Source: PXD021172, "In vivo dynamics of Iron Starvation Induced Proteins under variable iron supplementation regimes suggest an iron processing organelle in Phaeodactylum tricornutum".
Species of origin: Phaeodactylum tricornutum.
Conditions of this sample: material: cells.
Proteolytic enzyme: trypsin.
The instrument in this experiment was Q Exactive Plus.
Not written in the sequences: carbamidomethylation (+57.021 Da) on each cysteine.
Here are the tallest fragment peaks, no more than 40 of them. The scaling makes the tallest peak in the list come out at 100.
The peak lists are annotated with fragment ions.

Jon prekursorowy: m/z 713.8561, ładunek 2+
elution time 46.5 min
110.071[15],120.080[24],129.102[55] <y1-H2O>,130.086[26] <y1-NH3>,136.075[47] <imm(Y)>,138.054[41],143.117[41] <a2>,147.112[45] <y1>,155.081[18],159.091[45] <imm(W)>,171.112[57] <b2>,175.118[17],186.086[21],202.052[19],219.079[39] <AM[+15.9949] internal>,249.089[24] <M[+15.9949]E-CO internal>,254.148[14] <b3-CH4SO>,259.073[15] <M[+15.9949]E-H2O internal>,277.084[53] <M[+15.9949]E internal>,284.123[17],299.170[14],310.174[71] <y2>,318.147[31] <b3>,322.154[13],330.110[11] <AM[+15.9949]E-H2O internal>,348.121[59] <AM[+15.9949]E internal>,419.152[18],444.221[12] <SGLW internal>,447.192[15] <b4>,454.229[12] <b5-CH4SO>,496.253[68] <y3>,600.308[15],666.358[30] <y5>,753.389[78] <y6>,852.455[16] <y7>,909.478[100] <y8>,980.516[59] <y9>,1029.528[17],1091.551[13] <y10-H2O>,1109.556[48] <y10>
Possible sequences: {"VAM[+15.9949]EAGVSGLWYK": "99%"}
Theoretical neutral mass: 1425.6962 Da | Precursor mass error: +1.0 ppm | Intensity explained: 81% | Backbone bonds with an ion: 10 of 12 | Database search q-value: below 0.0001 | Source protein: Transketolase (PTTT1_LOCUS46362, A0A8J9SVE5) | Organism: Phaeodactylum tricornutum | Order not fixed by the main ion series: V1-A2, G9-L10